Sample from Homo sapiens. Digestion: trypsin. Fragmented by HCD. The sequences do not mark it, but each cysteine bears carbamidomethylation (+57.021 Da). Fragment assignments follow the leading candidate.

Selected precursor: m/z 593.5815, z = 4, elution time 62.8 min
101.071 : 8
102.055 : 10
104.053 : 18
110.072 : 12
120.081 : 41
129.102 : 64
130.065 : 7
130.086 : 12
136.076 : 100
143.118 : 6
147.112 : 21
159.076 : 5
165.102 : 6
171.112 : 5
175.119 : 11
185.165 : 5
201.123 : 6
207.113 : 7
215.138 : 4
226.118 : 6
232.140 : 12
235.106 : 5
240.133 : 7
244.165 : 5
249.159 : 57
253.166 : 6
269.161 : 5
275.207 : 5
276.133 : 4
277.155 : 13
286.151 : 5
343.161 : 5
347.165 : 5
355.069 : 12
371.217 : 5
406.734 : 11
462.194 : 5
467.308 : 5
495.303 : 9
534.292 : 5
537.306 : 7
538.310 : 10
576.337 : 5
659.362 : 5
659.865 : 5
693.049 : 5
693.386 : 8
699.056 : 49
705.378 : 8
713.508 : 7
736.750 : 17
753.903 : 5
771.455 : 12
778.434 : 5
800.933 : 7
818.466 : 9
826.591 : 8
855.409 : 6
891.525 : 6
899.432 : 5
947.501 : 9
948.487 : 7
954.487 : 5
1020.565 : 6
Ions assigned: 147.11: y1, 275.21: y2, 576.34: y5, 705.38: y6, 818.47: y7, 947.50: y8, 538.31: y9(2+), 659.36: y11(2+), 800.93: y13(2+), 534.29: y13(3+), 699.06: y17(3+), 736.75: y18(3+), 277.16: b2, 771.46: b6, 129.10: y1-H2O, 130.09: y1-NH3, 954.49: b15-NH3(2+), 249.16: a2, 226.12: int. PQ, 495.30: int. IRPQ, 101.07: Imm-Q, 102.06: Imm-E, 136.08: Imm-Y, 659.87: y11(2+)+i
Rank 1: YLIRPQPWLEKEIEEATKK, 99%
Intensity explained: 60%
Cleavages seen: 11 of 18
Taxon: Homo sapiens
Measured neutral mass: 2370.297 Da
Order taken from the database: I3-Q6, P7-W8, L9-E10, E15-T17